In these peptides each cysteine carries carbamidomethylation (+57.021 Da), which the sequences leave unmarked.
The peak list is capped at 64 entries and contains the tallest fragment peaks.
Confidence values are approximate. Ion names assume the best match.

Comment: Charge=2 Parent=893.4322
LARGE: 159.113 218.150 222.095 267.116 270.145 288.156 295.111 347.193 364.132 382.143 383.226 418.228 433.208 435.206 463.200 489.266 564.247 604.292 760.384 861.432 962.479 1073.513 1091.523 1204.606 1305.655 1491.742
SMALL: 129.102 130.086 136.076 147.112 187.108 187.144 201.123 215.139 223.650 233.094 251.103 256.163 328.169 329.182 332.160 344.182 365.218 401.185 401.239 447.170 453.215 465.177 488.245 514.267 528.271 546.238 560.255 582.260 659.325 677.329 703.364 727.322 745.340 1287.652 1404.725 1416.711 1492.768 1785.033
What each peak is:
y13: 1305.655
y11: 1091.523
b3-H2O: 364.132
a2: 267.116
y10: 962.479
b2: 295.111
y12: 1204.606
b3: 382.143
y8: 760.384
y9: 861.432
y5: 489.266
y6: 604.292
y11-H2O: 1073.513
b4-H2O: 463.200
y15: 1491.742
y2: 218.150
internal SVT-H2O: 270.145
y4: 418.228
b5-H2O: 564.247
internal SVT: 288.156
y3: 347.193
internal SV-CO: 159.113
internal TI: 215.139
internal TI-CO: 187.144
immonium Y: 136.076
y14: 1404.725
y1-H2O: 129.102
y3-H2O: 329.182
b5: 582.260
internal YS: 251.103
y7: 703.364
y13-H2O: 1287.652
y2-NH3: 201.123
internal SV: 187.108
internal YS-H2O: 233.094
y1: 147.112
y1-NH3: 130.086
b6-H2O: 677.329
internal TIE: 344.182
internal SVTI: 401.239
Best candidate: MYSVTIETTGVDAAEAK
Estimated confidence: 0.99
Molecular formula: C76H124N18O29S | Calculated monoisotopic mass: 1784.8502 Da | Mass error: -0.2 ppm | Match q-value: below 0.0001 | Source protein: Uncharacterized protein (NVIE_027300, A0A060HVE3) | Neutral mass: 1784.850 Da | Residues whose order the peaks leave open: M1-Y2

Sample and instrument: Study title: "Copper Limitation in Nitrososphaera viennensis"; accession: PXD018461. Organism(s): Nitrososphaera viennensis EN76. Sample details: strain: EN76; material: cells; treatment: copper limitation (TETA chelator); time: 13 days; extract: TRIzol protein extract. The protein sample was treated with trypsin for digestion. Recorded on Q Exactive Plus. Multiply charged fragments may be listed at their singly charged m/z, since the data were charge-deconvoluted.